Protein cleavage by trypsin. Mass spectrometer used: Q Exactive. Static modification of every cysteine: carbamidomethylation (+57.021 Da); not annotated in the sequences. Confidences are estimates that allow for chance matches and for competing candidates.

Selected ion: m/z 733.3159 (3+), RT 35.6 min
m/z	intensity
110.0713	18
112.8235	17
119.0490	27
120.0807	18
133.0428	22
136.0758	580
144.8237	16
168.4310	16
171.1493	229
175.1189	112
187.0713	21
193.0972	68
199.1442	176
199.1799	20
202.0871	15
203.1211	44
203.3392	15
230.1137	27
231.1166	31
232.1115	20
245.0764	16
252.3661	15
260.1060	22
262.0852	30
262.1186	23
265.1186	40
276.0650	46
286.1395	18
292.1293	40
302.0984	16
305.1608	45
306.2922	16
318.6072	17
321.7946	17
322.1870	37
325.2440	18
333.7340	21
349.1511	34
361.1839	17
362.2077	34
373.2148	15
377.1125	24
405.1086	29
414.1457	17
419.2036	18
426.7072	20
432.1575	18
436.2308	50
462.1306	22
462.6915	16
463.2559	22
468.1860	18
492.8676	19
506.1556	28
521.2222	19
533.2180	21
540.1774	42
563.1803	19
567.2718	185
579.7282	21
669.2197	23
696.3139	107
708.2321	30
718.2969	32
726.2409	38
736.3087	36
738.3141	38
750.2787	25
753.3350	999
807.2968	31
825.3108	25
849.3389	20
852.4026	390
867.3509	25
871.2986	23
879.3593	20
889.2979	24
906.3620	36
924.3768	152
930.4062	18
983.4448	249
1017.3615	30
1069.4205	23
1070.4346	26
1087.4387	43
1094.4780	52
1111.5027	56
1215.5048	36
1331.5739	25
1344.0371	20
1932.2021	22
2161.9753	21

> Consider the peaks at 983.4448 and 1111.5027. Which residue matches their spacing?
For a gap of 128.0579, the match is glutamine (Q), with residue mass 128.0586.

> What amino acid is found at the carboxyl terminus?
It is arginine (R).

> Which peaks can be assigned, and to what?
immonium F (120.0807); immonium C(cam) (133.0428); immonium Y (136.0758); a2 (171.1493); y1 (175.1189); EG internal (187.0713); b2 (199.1442); MV-CO internal (203.1211); MV internal (231.1166); QM-CO internal (232.1115); DE internal (245.0764); QM internal (260.1060); TC internal (262.0852); NF internal (262.1186); YT internal (265.1186); CD internal (276.0650); VGE internal (286.1395); YQ internal (292.1293); DEG internal (302.0984); y2-NH3 (305.1608); y2 (322.1870); GYQ internal (349.1511); b3 (362.2077); TCD internal (377.1125); CDE internal (405.1086); y3-NH3 (419.2036); y7^2 (426.7072); GEMN internal (432.1575); y3 (436.2308); CDEG internal (462.1306); b4 (463.2559); TCDE internal (506.1556); YTCD internal (540.1774); y4 (567.2718); y5 (696.3139); y6-NH3 (736.3087); b6 (738.3141); y6 (753.3350); b7-H2O (849.3389); y7 (852.4026); b7 (867.3509); b8-H2O (906.3620); b8 (924.3768); y8 (983.4448); b9-H2O (1069.4205); b9 (1087.4387); y9-NH3 (1094.4780); y9 (1111.5027); b10 (1215.5048)

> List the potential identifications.
VVYTCDEGYQMVGEMNFR (very high)

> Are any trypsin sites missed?
None were missed.

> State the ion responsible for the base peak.
Assignment for m/z 753.3350: y6, i.e. the last 6 residues (GEMNFR), charge 1+.

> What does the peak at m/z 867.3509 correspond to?
The annotation at m/z 867.3509 is b7, which stands for the first 7 residues (VVYTCDE), charge 1+.

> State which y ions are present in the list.
y1, y2, y3, y4, y5, y6, y7, y8 and y9.